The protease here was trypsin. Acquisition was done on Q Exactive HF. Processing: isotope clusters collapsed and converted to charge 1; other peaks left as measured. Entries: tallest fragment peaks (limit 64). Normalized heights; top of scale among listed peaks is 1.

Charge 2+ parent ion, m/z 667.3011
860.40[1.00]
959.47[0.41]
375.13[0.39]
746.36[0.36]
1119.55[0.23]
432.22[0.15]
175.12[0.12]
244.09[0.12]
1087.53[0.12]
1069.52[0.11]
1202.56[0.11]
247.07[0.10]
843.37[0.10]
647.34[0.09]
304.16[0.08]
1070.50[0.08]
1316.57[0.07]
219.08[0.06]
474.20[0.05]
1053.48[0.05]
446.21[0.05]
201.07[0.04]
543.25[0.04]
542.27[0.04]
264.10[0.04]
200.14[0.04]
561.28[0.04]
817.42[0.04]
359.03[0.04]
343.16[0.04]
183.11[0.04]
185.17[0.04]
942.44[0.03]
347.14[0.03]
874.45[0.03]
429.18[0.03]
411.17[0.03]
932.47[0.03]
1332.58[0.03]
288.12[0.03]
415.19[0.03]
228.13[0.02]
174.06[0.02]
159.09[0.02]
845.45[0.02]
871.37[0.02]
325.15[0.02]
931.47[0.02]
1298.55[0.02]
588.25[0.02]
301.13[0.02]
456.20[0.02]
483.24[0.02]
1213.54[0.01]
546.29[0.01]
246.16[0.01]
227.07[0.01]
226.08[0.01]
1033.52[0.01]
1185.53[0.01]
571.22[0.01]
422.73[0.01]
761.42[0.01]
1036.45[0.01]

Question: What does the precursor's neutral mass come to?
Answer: (m/z − 1.00728) × 2 = 1332.588 Da.

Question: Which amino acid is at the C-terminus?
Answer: Arginine, R.

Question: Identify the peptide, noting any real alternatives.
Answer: MDQVNWQQER
Reliability: 99%

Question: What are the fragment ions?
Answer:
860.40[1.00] y6
959.47[0.41] y7
375.13[0.39] b3
746.36[0.36] y5
1119.55[0.23] unknown
432.22[0.15] y3
175.12[0.12] y1
244.09[0.12] DQ internal
1087.53[0.12] y8
1069.52[0.11] y8-H2O
1202.56[0.11] y9
247.07[0.10] b2
843.37[0.10] y6-NH3
647.34[0.09] unknown
304.16[0.08] y2
1070.50[0.08] y8-NH3
1316.57[0.07] unknown
219.08[0.06] a2
474.20[0.05] b4
1053.48[0.05] unknown
446.21[0.05] a4
201.07[0.04] unknown
543.25[0.04] y4-NH3
542.27[0.04] y4-H2O
264.10[0.04] unknown
200.14[0.04] QV-CO internal
561.28[0.04] unknown
817.42[0.04] unknown
359.03[0.04] unknown
343.16[0.04] DQV internal
183.11[0.04] unknown
185.17[0.04] unknown
942.44[0.03] y7-NH3
347.14[0.03] a3
874.45[0.03] unknown
429.18[0.03] unknown
411.17[0.03] unknown
932.47[0.03] unknown
1332.58[0.03] unknown
288.12[0.03] unknown
415.19[0.03] y3-NH3
228.13[0.02] QV internal
174.06[0.02] unknown
159.09[0.02] immonium W
845.45[0.02] unknown
871.37[0.02] unknown
325.15[0.02] unknown
931.47[0.02] unknown
1298.55[0.02] unknown
588.25[0.02] b5
301.13[0.02] NW internal
456.20[0.02] b4-H2O
483.24[0.02] unknown
1213.54[0.01] unknown
546.29[0.01] unknown
246.16[0.01] unknown
227.07[0.01] unknown
226.08[0.01] unknown
1033.52[0.01] unknown
1185.53[0.01] y9-NH3
571.22[0.01] b5-NH3
422.73[0.01] unknown
761.42[0.01] unknown
1036.45[0.01] unknown

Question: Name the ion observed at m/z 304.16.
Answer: It is y2 at m/z 304.16: the last 2 residues (ER), charge 1+.

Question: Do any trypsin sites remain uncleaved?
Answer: Zero missed sites.

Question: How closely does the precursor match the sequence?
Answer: Since the calculated m/z is 667.3013, the error works out to -0.3 ppm.